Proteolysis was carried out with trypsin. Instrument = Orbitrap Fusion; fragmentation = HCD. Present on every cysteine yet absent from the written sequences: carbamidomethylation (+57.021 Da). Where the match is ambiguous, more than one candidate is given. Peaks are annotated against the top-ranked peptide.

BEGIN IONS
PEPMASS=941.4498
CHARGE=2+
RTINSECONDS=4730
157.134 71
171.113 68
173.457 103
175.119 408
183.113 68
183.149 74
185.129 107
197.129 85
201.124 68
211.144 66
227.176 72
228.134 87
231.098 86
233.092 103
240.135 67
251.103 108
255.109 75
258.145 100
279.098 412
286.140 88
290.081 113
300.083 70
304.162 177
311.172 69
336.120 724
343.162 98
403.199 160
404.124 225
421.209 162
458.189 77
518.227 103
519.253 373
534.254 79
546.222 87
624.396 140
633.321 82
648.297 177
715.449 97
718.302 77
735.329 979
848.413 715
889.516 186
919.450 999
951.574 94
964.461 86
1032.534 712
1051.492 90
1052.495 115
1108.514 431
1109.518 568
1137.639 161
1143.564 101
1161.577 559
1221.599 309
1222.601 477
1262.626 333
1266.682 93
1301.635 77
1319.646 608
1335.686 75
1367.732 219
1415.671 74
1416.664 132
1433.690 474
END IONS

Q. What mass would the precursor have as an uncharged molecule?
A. From (m/z − 1.00728) × 2 we get 1880.885 Da.

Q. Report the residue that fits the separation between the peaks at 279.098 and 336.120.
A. Delta = 57.022; match: glycine (G) (residue mass 57.021).

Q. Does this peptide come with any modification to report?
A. No, none to report.

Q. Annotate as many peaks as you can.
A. {"y(1)": 175.119, "y(2)": 304.162, "y(4)": 519.253, "y(5)": 648.297, "y(6)": 735.329, "y(7)": 848.413, "y(8)": 919.450, "y(9)": 1032.534, "y(10)": 1161.577, "y(11)": 1262.626, "y(12)": 1319.646, "y(13)": 1433.690, "b(2)": 279.098, "b(3)": 336.120, "y(6)-NH3": 718.302, "y(10)-H2O": 1143.564, "y(12)-H2O": 1301.635, "y(13)-H2O": 1415.671, "y(13)-NH3": 1416.664, "b(5)-NH3": 546.222, "a(2)": 251.103, "int. LA-CO": 157.134, "int. GL": 171.113, "int. IS-H2O": 183.113, "int. LA": 185.129, "int. IS": 201.124, "int. TE": 231.098, "int. DGL": 286.140}

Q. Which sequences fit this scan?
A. YDGLNGTELAISESQER, probability 0.99
Likely co-fragmented peptide: AGVDDSILGSTTEVTEER (2+, m/z 939.95): b(3) 228.134, b(4) 343.162, b(5) 458.189, y(4) 534.254, y(5) 633.321, y(8) 964.461, y(9) 1051.492, y(10) 1108.514, y(11) 1221.599